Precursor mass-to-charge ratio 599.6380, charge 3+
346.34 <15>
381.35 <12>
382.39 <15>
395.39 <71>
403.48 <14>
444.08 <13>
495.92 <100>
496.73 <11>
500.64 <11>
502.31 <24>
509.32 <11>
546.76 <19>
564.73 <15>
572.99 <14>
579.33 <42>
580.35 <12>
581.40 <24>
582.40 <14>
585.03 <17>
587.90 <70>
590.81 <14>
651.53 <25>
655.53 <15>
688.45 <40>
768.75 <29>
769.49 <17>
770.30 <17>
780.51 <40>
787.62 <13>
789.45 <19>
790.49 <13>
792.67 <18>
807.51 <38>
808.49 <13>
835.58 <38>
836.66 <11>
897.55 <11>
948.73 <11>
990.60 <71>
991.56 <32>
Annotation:
651.53	y5
780.51	y6
990.60	y8
495.92	y8++
546.76	y9++
807.51	b8
509.32	b10++
655.53	b12++
768.75	b14++
688.45	b7-H2O
789.45	b8-H2O
395.39	b8-H2O++
808.49	b8 isotope
991.56	y8 isotope
Proposed sequence: AGIESM(+15.99)TTPLEYLLDK
Estimated confidence: highly likely
Molecular formula: C79H129N17O28S
Calculated mass: 1795.8914 Da
Mass error: +0.4 ppm
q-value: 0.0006
Precursor neutral mass: 1795.892 Da
Stretches of unproven order: A1-T7, P9-L10, D15-K16

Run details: The study covers Bathymodiolus thermophilus and Bathymodiolus azoricus. Conditions of this sample: material: gill tissue. Protein digestion was performed with trypsin. Expect fragment mass errors of up to 0.5 m/z.